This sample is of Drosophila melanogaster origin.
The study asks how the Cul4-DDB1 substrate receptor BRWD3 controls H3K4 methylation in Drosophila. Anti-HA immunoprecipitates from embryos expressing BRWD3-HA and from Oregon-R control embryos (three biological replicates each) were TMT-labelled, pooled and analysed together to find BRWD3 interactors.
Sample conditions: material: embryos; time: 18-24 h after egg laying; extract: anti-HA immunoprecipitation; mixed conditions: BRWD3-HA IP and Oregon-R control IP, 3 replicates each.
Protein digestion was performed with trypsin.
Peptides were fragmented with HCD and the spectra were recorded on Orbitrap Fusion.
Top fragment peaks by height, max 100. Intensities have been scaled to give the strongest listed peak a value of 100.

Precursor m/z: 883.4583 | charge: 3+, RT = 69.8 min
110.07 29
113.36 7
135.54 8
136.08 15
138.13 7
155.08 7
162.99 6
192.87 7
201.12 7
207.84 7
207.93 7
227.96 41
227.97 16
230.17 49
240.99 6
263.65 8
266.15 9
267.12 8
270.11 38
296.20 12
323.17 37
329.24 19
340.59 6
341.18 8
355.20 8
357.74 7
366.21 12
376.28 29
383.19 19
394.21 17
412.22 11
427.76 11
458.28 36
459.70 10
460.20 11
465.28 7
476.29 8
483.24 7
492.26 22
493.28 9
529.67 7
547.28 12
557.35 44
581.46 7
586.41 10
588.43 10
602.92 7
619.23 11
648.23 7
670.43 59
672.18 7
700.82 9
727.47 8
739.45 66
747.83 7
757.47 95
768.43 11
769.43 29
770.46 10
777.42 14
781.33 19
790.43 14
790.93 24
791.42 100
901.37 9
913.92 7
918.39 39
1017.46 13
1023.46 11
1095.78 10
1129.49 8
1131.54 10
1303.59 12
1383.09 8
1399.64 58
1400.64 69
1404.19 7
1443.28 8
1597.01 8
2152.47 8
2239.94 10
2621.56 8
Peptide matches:
- [+229.1629]-VEVLSPPAGAVPGDLVHC[+57.0215]EGYPR [probable, 90%]
Modified residues: a TMT 6/10/11-plex tag on the N-terminus and carbamidomethylation on C18 | Formula: C115[13C]4H187N30[15N]O35S | Calculated mass: 2647.3631 Da | Error: -3.8 ppm | Share of listed intensity explained: 54% | Bond coverage: 10 of 22 | Taxon: Drosophila melanogaster | Observed mass: 2647.353 Da | Order taken from the database: P6-V11, P12-L15, C18-E19, G20-R23
Peak labels: 757.47 -> b5, 1400.64 -> y12+i, 739.45 -> b5-H2O, 670.43 -> b4, 1399.64 -> y12, 230.17 -> tag ion, 557.35 -> b3, 918.39 -> y7, 270.11 -> internal-PGD, 323.17 -> internal-PPAG, 458.28 -> b2, 110.07 -> imm(H), 492.26 -> y4, 329.24 -> b1, 383.19 -> internal-PGDL, 781.33 -> y6, 394.21 -> internal-PPAGA, 136.08 -> imm(Y), 1017.46 -> y8, 460.20 -> y7(2+)+i, 459.70 -> y7(2+), 493.28 -> internal-PPAGAV, 266.15 -> internal-PPA, 901.37 -> y7-NH3